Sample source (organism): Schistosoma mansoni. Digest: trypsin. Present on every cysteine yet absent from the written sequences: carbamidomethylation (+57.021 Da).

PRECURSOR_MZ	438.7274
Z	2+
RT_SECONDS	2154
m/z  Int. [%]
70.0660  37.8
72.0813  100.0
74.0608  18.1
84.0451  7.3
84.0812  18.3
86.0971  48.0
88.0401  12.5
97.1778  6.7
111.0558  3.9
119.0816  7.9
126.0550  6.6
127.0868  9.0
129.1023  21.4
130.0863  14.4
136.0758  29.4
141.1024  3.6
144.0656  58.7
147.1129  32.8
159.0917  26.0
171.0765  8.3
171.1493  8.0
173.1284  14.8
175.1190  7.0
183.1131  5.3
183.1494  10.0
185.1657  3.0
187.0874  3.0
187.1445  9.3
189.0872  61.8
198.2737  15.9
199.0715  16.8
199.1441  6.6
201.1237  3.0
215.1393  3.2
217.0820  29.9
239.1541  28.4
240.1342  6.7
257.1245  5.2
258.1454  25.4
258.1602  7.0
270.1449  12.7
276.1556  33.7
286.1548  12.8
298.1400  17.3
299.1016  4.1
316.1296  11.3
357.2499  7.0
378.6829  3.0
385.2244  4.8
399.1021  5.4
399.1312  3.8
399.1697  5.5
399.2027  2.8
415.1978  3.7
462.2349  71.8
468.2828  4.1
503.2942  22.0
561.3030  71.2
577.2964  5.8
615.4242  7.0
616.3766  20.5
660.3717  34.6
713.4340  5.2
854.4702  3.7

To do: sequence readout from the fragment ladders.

The neutral mass calculated from the precursor m/z 438.7274 and charge 2+ is 875.440 Da.

y ions read from the C-terminal end; the starting point is water plus a proton (19.018):
y1 147.1129: +128.0951 = K
y2 276.1556: +129.0427 = E
y3 462.2349: +186.0793 = W
y4 561.3030: +99.0681 = V
y5 660.3717: +99.0687 = V
Beyond the last y ion, up to the whole peptide (MH+): 216.08 = a mass that would fit D + T, or E + S

Partial sequence: <216.08>VVWEK.

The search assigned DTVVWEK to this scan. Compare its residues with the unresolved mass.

216.08 = DT (calculated 216.075)
Total: 875.439 Da calculated, 875.440 Da from the precursor.

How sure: almost certain, 99%
Fragment matches:
mz,ion
72.0813,V immonium
74.0608,T immonium
84.0451,E-H2O immonium
84.0812,K-NH3 immonium
88.0401,a1
129.1023,y1-H2O
130.0863,y1-NH3
147.1129,y1
159.0917,W immonium
171.1493,internal VV-CO
173.1284,internal TV-CO
183.1131,internal TV-H2O
189.0872,a2
199.0715,b2-H2O
199.1441,internal VV
201.1237,internal TV
217.0820,b2
258.1454,y2-H2O
258.1602,internal VW-CO
276.1556,y2
286.1548,internal VW
298.1400,b3-H2O
316.1296,internal WE
385.2244,internal VVW
415.1978,internal VWE
462.2349,y3
561.3030,y4
660.3717,y5